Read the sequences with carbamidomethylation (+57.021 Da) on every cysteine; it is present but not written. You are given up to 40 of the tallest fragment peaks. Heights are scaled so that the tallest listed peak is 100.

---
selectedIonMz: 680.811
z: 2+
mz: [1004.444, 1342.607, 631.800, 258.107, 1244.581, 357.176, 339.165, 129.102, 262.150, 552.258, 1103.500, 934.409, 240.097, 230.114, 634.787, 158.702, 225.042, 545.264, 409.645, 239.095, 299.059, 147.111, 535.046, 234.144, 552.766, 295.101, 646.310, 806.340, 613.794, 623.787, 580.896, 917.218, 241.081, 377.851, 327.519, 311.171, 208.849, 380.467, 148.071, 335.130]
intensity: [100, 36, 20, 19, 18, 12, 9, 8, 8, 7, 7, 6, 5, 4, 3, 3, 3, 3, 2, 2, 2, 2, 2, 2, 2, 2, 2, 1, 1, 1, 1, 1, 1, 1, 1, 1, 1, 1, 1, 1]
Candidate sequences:
1) QEVPTCTGPESR (0.99)
Monoisotopic mass: 1359.6089 Da
Cleavages seen: 6 of 11
Protein's organism: Homo sapiens
Measured neutral mass: 1359.607 Da
Order not fixed by the main ion series: Q1-E2, P4-T5, G8-E10, S11-R12
Ions assigned: 230.114 a2; 240.097 b2-H2O; 241.081 b2-NH3; 258.107 b2; 262.150 y2; 339.165 b3-H2O; 357.176 b3; 545.264 y5; 552.258 y10++; 646.310 y6; 806.340 y7; 1004.444 y9; 1103.500 y10

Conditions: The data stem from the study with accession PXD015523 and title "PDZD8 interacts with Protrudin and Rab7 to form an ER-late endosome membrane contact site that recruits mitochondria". The specimen is from Homo sapiens. The sample: strain: HCT116; material: cells; treatment: DSP crosslinking; extract: immunoprecipitation, on-bead tryptic digest. Protease for the digest: trypsin. Recorded on Q Exactive Plus. The software merged each recognised isotope cluster into one peak at charge 1.